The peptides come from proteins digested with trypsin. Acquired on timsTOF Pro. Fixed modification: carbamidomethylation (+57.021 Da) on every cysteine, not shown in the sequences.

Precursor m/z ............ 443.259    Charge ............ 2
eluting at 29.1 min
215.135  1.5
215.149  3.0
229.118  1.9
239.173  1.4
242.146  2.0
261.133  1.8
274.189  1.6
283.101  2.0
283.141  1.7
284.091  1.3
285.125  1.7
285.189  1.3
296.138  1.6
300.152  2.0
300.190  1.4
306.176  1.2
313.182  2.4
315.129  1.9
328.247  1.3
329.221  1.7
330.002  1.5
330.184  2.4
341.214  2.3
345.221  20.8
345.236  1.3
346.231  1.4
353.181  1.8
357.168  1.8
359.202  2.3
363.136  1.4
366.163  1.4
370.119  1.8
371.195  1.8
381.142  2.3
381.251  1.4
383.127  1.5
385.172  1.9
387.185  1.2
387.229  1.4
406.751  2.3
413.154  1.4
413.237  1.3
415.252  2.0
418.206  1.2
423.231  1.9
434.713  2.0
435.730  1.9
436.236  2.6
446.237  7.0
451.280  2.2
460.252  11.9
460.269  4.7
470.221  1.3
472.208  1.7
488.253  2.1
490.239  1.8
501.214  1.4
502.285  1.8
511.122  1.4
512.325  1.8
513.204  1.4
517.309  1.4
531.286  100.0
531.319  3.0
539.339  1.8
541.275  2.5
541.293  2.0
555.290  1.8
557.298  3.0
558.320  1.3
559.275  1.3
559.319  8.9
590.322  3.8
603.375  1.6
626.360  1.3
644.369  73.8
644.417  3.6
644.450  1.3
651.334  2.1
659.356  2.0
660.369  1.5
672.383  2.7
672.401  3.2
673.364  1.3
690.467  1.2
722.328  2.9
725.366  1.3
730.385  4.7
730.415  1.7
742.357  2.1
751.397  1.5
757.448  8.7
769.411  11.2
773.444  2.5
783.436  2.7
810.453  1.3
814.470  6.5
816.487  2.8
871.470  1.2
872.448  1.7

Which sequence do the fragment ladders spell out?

Given a precursor m/z of 443.259 and a charge of 2+, the neutral mass equals 884.503 Da.

Reading from the C-terminal end, the y series starts at water plus a proton (19.018):
y2 274.189: +255.171 = a mass that would fit R + V
y3 345.221: +71.032 = A
y4 460.252: +115.031 = D
y5 531.286: +71.034 = A
y6 644.369: +113.083 = L/I
y7 757.448: +113.079 = L/I
y8 814.470: +57.022 = G
Spacing between the final y ion and MH+: 71.04 = A

b ions read from the N-terminal end; the starting point is a proton (1.007):
b 242.146: +241.139 = a mass that would fit L/I + Q
b 541.293: +299.147 = a mass that would fit L/I + W
How far from the last b ion to MH+ minus water? 326.21 = an unread stretch

That gives AGLLADA[255.171 Da]; these steps do not settle the rest. Any L could be I.

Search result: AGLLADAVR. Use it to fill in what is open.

255.171: VR, 255.170 by calculation
Its calculated mass is 884.508 Da, and the precursor gives 884.503.

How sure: near certain
Peak labels: b3 242.146 | y2 274.189 | internal LAD 300.152 | y3 345.221 | internal LLAD 413.237 | y4 460.252 | y5 531.286 | b6 541.293 | y6-H2O 626.360 | y6 644.369 | y7 757.448 | y8 814.470